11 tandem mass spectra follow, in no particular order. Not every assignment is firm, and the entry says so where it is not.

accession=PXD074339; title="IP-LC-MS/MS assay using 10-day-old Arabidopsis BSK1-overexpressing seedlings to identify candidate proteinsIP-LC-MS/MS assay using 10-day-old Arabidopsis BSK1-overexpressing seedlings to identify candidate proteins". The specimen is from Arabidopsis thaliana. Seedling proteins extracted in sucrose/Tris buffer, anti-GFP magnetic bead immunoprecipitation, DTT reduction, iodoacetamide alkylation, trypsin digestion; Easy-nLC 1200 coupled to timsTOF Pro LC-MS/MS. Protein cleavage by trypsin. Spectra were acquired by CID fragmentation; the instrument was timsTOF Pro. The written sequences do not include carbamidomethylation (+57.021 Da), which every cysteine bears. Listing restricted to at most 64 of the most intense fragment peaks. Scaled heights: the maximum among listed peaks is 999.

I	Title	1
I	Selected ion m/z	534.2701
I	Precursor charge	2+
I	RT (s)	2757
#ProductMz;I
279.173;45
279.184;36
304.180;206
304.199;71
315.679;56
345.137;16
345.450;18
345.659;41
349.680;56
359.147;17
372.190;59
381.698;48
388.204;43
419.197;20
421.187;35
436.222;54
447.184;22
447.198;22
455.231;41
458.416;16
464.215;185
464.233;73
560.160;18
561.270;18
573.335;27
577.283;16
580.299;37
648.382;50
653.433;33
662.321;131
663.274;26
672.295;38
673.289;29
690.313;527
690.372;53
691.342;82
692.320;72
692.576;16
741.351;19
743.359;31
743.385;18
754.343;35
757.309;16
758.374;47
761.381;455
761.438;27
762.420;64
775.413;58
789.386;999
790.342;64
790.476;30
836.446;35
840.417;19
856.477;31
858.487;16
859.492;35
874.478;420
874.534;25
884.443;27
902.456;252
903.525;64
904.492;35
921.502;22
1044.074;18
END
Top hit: none found
Measured neutral mass: 1066.526 Da

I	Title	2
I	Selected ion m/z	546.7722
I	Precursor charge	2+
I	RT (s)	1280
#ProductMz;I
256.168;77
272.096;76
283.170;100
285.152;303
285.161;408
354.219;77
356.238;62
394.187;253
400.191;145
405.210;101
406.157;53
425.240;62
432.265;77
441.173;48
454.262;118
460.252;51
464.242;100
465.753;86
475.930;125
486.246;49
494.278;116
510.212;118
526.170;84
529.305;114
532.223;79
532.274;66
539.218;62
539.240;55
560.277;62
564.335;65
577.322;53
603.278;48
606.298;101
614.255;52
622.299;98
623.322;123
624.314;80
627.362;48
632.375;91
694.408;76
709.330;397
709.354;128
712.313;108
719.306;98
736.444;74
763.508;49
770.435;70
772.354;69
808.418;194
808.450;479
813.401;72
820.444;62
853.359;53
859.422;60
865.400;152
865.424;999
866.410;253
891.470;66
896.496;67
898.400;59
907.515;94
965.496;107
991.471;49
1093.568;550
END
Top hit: NLGVSSSCLR, probability 60%
Measured neutral mass: 1091.530 Da
Marked peaks: y8 (865.424), y6 (709.330), b3 (285.152), y5 (622.299)

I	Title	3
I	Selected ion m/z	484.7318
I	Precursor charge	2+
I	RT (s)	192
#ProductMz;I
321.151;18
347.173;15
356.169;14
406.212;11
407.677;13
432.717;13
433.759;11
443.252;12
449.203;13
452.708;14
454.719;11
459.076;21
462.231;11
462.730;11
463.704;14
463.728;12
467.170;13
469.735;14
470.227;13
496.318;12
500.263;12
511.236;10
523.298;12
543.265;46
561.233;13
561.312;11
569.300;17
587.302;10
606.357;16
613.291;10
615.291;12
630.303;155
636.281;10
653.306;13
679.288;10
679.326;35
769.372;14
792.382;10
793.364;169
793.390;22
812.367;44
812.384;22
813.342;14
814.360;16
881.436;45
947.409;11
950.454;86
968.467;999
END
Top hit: SAYSGRGDR, probability 50%
Measured neutral mass: 967.449 Da
Marked peaks: y7-NH3 (793.364), y6-NH3 (630.303), y5-NH3 (543.265), y8 (881.436), b7 (679.326), y3 (347.173), y7-H2O (792.382)

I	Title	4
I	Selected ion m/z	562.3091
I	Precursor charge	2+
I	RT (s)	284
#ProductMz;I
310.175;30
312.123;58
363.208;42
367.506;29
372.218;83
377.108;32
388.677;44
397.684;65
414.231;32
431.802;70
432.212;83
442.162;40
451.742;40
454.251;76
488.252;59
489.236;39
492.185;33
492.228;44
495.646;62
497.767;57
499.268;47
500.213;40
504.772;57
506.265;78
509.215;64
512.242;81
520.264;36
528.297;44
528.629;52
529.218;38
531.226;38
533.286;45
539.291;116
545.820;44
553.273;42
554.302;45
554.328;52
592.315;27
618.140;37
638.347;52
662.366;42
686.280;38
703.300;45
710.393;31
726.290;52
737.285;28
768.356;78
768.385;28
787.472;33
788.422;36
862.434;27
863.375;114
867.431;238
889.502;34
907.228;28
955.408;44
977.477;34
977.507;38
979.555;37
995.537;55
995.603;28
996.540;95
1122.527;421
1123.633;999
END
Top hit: KKVNDAASYK, probability 75%
Measured neutral mass: 1122.604 Da
Marked peaks: y8 (867.431), y5 (539.291), y7 (768.356), y9 (995.537), b9 (977.507), b7-NH3 (710.393), y2 (310.175)

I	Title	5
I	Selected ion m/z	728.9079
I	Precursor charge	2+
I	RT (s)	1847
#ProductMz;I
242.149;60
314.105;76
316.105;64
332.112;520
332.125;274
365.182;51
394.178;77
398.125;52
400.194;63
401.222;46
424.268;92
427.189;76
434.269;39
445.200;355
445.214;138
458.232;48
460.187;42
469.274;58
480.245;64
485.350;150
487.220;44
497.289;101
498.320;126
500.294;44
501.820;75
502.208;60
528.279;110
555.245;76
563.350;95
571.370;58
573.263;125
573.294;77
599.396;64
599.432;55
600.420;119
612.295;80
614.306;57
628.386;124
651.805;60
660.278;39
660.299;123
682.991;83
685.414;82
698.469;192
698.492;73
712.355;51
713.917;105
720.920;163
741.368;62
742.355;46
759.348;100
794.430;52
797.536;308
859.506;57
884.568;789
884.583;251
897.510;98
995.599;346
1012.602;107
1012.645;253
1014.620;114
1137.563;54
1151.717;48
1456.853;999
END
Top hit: not identified
Measured neutral mass: 1455.801 Da

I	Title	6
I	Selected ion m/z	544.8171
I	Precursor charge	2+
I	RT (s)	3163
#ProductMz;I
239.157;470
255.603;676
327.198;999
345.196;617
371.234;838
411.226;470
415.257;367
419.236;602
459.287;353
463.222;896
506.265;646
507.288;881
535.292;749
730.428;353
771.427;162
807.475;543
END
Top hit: unidentified
Measured neutral mass: 1087.620 Da

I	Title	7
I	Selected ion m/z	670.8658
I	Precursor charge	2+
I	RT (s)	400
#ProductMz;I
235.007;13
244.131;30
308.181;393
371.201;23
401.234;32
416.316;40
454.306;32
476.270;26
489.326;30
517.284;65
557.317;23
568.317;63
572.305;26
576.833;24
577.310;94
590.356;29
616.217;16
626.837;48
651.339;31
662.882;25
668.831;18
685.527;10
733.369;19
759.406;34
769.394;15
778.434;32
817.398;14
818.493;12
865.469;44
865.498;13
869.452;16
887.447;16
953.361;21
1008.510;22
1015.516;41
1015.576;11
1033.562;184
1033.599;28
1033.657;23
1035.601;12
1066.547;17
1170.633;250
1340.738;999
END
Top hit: no reliable match
Measured neutral mass: 1339.717 Da

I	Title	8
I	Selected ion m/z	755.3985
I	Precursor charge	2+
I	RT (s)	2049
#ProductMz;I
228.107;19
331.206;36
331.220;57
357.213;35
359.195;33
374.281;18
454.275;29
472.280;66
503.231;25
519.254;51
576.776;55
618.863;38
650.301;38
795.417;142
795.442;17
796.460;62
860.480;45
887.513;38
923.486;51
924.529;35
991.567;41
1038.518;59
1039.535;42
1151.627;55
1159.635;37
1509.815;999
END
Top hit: unassigned
Measured neutral mass: 1508.782 Da

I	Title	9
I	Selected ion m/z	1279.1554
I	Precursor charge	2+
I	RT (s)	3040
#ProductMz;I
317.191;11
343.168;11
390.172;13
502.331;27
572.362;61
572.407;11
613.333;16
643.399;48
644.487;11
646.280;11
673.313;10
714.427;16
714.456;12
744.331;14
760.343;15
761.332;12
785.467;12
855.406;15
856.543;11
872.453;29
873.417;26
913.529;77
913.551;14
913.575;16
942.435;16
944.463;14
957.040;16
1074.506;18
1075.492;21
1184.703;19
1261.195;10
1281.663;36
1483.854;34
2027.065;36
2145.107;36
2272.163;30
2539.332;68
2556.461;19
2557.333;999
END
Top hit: unknown
Measured neutral mass: 2556.296 Da

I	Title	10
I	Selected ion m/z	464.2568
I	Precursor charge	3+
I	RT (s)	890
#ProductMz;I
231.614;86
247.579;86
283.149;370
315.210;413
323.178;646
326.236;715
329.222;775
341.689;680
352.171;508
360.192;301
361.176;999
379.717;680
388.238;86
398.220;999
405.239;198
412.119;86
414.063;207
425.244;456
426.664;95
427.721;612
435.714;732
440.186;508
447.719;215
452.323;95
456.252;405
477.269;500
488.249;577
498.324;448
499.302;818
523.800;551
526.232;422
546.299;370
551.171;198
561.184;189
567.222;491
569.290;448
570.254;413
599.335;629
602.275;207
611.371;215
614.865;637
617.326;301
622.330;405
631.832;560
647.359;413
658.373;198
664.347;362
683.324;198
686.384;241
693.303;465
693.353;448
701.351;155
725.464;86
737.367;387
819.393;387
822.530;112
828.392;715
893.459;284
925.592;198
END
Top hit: no reliable match
Measured neutral mass: 1389.749 Da

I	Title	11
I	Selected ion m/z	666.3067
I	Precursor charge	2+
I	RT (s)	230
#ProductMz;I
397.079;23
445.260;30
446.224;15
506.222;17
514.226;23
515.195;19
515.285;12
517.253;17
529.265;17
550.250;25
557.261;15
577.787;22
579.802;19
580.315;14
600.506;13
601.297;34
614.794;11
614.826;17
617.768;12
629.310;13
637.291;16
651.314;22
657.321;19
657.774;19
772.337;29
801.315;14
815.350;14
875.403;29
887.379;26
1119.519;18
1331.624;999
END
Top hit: unassigned
Measured neutral mass: 1330.599 Da